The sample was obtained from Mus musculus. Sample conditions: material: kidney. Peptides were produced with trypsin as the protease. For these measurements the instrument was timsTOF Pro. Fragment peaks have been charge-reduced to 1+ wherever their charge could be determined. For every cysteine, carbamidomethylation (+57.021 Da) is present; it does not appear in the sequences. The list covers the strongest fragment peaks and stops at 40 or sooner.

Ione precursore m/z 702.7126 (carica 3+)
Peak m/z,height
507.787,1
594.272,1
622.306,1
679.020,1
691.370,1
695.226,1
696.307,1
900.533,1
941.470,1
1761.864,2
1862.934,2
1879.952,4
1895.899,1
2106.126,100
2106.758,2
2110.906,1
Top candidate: LITQTFNHHNQLAQK(hib)AR [very low]
Assignments: 507.79 y8++, 900.53 y7, 1761.86 y14-NH3, 1862.93 y15-NH3, 1879.95 y15, 2106.13 precursor